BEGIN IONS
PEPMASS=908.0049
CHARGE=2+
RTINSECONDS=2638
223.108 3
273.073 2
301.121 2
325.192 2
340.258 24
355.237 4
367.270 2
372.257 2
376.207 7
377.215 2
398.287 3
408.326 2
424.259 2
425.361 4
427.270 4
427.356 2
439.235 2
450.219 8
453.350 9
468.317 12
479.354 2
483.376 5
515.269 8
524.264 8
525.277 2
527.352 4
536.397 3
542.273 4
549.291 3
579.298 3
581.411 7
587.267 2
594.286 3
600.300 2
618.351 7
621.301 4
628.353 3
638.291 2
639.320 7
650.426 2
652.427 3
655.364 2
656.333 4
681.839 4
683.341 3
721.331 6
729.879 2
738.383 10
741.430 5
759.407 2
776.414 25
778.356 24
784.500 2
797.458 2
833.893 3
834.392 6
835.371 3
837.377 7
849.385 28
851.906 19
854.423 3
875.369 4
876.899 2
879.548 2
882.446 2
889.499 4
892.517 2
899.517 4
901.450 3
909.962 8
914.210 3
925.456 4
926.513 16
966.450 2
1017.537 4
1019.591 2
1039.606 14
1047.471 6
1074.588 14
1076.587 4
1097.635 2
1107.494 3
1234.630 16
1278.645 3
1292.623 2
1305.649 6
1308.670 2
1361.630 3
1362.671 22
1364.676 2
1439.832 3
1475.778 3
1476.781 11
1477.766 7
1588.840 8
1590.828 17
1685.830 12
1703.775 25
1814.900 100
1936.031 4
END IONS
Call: ILIIGAC(cam)GQIGTELTQK, 99%
PTMs: carbamidomethylation on C7 | Monoisotopic mass: 1813.9972 Da | Precursor error: -1.1 ppm | Share of listed intensity explained: 29% | Bond coverage: 9 of 16 | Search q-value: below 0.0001 | Neutral mass: 1813.995 Da | Order not fixed by the main ion series: G8-Q9, G11-T12, E13-K17
Peak annotations: 618.351 -> y5+; 776.414 -> y7+; 889.499 -> y8+; 1074.588 -> y10+; 1234.630 -> y11+; 1305.649 -> y12+; 1362.671 -> y13+; 681.839 -> y13++; 1475.778 -> y14+; 738.383 -> y14++; 1588.840 -> y15+; 340.258 -> b3+; 453.350 -> b4+; 581.411 -> b6+; 741.430 -> b7+; 926.513 -> b9+; 1039.606 -> b10+; 729.879 -> y14-NH3++; 355.237 -> internal-IIGA

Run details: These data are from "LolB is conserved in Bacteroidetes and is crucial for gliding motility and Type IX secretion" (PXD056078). The specimen is from Flavobacterium johnsoniae. The proteins had been digested by trypsin. Data were collected on timsTOF Pro.